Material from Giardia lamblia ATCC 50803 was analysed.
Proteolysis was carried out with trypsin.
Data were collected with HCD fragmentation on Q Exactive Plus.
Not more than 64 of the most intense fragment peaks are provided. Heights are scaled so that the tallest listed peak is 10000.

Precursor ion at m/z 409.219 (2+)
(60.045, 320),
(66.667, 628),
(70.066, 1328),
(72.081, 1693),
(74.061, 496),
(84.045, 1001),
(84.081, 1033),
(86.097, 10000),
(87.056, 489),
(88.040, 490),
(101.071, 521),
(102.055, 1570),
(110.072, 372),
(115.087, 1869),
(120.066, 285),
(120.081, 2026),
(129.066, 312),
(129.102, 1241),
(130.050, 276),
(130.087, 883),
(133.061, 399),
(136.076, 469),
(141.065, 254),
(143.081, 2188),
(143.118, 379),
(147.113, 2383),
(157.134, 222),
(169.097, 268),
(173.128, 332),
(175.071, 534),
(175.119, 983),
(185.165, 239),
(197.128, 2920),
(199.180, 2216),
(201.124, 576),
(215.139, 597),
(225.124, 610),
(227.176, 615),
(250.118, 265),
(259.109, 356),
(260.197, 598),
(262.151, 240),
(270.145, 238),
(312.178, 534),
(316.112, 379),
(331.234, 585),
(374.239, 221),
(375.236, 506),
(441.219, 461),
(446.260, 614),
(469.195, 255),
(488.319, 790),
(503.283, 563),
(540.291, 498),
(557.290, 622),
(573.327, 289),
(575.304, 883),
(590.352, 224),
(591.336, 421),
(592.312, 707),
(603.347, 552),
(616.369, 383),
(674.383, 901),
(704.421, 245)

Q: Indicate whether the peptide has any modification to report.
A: No, there is none to report.

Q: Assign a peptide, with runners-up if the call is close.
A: ELEDAIK [almost certain, 99%]

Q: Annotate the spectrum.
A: 86.097 Imm-L/I, 147.113 y1, 102.055 a1, 129.102 y1-H2O, 84.081 Imm-K-NH3, 84.045 Imm-E-H2O, 130.087 y1-NH3, 575.304 y5, 557.290 y5-H2O, 446.260 y4, 225.124 b2-H2O, 260.197 y2, 215.139 a2, 331.234 y3, 88.040 Imm-D, 316.112 int. EDA, 469.195 b4-H2O

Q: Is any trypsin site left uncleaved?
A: Zero missed sites.

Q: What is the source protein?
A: Uncharacterized protein (GL50803_0010167, A8B3P4, Giardia intestinalis), residues 543 to 549.

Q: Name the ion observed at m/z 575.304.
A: The ion observed at m/z 575.304 is y5. It represents the last 5 residues (EDAIK), charge 1+.

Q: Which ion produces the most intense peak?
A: mz=86.097; ion=Imm-L/I; description=the immonium ion of leucine or isoleucine